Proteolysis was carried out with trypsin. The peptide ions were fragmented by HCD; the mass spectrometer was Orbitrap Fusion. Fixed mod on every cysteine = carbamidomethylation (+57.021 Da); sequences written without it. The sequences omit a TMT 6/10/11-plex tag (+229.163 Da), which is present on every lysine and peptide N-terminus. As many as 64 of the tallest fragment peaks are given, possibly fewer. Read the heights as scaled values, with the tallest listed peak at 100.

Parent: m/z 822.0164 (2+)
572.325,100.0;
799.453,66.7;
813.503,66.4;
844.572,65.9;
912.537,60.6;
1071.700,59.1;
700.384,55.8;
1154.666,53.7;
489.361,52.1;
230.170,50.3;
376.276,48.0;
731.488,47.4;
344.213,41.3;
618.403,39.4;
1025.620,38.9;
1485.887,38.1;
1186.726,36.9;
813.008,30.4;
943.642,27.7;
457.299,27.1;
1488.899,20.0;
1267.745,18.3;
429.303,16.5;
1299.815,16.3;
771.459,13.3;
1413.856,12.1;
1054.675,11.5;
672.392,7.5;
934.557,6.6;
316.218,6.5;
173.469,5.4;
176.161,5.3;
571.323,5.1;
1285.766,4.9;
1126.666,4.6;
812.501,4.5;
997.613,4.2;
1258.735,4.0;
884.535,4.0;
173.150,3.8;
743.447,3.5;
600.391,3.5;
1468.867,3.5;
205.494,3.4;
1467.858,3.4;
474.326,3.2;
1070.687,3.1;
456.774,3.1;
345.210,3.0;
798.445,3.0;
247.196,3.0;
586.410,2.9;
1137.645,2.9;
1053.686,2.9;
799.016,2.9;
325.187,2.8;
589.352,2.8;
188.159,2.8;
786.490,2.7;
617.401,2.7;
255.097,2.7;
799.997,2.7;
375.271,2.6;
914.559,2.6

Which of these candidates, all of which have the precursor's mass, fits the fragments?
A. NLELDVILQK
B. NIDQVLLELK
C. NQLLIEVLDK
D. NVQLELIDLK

B, sequence NIDQVLLELK. Matched b and y ions by option: 6 for A, 18 for B, 4 for C and 6 for D.

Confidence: 0.90
Interpreted peaks:
230.170  cleaved tag
316.218  a1
344.213  b1
376.276  y1
429.303  a2
457.299  b2
489.361  y2
572.325  b3
600.391  y3-H2O
618.403  y3
672.392  a4
700.384  b4
731.488  y4
771.459  a5
799.453  b5
813.008  precursor-H2O^2
813.503  precursor-NH3^2
844.572  y5
912.537  b6
943.642  y6
1025.620  b7
1053.686  y7-H2O
1054.675  y7-NH3
1071.700  y7
1126.666  a8
1137.645  b8-NH3
1154.666  b8
1186.726  y8
1267.745  b9
1299.815  y9